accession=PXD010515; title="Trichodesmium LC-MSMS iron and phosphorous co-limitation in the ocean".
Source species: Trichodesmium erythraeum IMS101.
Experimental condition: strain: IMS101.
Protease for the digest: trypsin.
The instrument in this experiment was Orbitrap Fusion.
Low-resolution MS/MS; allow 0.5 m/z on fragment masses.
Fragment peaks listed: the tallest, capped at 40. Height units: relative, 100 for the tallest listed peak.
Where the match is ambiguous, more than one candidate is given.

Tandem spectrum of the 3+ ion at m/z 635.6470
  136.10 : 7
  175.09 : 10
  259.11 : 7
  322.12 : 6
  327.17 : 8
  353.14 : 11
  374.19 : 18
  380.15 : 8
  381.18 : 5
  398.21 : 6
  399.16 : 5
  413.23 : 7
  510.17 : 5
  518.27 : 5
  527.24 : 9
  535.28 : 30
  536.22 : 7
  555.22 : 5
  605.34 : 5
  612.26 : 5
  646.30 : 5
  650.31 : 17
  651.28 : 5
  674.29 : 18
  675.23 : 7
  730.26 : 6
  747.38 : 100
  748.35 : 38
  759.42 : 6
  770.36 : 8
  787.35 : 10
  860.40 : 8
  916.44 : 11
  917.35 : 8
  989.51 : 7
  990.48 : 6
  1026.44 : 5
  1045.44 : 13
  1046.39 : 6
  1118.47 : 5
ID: FQHNFIEELPDNVFR (confidence 99%)
Modifications: none; Precursor mass error: -1.3 ppm; Share of listed intensity explained: 85%; Cleavages seen: 11 of 14; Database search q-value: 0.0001; Species: Trichodesmium erythraeum; Precursor neutral mass: 1903.919 Da; Stretches of unproven order: F1-H3, N12-V13
Marked peaks: 175.09 = y1, 259.11 = b2-NH3, 322.12 = y2, 374.19 = y6++, 413.23 = b3, 510.17 = b4-NH3, 518.27 = y4-NH3, 527.24 = b4, 535.28 = y4, 536.22 = y4 isotope, 646.30 = a5, 650.31 = y5, 651.28 = y5 isotope, 674.29 = b5, 675.23 = b5 isotope, 730.26 = y6-NH3, 747.38 = y6, 748.35 = y6 isotope, 759.42 = a6, 770.36 = b6-NH3, 787.35 = b6, 860.40 = y7, 916.44 = b7, 917.35 = b7 isotope, 989.51 = y8, 990.48 = y8 isotope, 1045.44 = b8, 1046.39 = b8 isotope, 1118.47 = y9